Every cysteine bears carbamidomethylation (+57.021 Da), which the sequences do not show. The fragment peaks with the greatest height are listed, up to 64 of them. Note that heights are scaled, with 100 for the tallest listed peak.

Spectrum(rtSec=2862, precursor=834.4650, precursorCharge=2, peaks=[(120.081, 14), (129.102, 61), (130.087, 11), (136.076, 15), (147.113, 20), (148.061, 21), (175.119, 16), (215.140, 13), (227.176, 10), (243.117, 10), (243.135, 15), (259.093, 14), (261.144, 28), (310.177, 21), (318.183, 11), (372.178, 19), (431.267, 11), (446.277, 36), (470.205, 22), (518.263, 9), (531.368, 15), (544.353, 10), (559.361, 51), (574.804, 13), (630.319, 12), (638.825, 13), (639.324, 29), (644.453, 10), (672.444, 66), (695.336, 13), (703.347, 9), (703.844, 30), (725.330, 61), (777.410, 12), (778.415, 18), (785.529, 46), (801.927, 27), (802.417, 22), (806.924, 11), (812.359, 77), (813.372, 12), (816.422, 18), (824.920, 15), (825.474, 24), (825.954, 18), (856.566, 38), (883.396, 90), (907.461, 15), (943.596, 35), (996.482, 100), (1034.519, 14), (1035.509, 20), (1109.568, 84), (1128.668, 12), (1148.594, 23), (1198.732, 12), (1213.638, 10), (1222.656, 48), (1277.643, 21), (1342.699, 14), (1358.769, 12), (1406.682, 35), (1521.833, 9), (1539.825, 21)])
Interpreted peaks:
mz,ion
120.081,imm F
129.102,y1-H2O
130.087,y1-NH3
136.076,imm Y
147.113,y1
227.176,internal-LL
310.177,y2
318.183,internal-GFL
431.267,internal-GFLL
446.277,b4
470.205,y3
531.368,a5
559.361,b5
644.453,a6
672.444,b6
725.330,y6
785.529,b7
812.359,y7
825.954,precursor-NH3++
856.566,b8
883.396,y8
943.596,b9
996.482,y9
1109.568,y10
1222.656,y11
1539.825,y14
Candidate: KGFLLLLASPSACYK
Match confidence: confident, 99%
Competing matches: nothing close
Modified residues: only the fixed ones; Calculated mass: 1666.9116 Da; Precursor error: +2.3 ppm; Share of listed intensity explained: 61%; Bond coverage: 10 of 14; Measured neutral mass: 1666.915 Da; Residues whose order the peaks leave open: G2-L4, P10-A12

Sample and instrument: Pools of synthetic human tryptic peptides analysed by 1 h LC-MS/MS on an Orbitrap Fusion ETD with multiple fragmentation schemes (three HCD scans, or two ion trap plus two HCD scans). Conditions of this sample: run type: standard. Fragment ions were generated by HCD. No biological sample was used; the peptides were synthesised.